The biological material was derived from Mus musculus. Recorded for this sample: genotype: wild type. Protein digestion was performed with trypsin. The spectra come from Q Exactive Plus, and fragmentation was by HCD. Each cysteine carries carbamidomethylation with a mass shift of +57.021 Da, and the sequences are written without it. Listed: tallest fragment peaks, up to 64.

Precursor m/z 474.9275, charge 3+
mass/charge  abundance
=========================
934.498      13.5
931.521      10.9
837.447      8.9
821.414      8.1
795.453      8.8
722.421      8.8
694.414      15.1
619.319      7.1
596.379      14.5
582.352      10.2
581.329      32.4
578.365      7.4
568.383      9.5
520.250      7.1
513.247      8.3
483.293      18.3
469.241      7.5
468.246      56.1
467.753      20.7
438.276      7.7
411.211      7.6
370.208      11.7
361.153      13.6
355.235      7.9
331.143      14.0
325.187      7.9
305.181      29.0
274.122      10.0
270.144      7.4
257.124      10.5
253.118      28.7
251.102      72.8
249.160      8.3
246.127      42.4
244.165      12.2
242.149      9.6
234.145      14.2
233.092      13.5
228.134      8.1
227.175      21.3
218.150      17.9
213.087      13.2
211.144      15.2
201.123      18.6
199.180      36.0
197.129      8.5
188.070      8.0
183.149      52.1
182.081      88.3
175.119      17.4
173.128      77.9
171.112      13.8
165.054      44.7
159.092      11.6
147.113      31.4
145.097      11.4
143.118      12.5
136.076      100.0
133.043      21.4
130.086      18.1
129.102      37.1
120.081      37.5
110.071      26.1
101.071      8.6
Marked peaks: y1 +K (147.113), y2 +A (218.150), y3 +S (305.181), y4 +Y (468.246), y5 +I (581.329), y6 +L (694.414), y7 +T (795.453), b2 +SL (201.123), b3 +C (361.153), y1-H2O (129.102), y1-NH3 (130.086), y9-H2O (931.521), b5-H2O (513.247), a2 (173.128), internal CLG (331.143), imm C(cam) (133.043), imm Y (136.076)
Assignment: SLCLGPTLIYSAK (prob. 0.99)
Modifications: only the fixed ones; Elemental formula: C64H107N15O19S; Calculated monoisotopic mass: 1421.7588 Da; Explained intensity: 38%; Bond coverage: 9 of 12; Protein: Succinate dehydrogenase cytochrome b560 subunit, mitochondrial (Sdhc, Q9CZB0); Position in protein: 105-117; Species: Mus musculus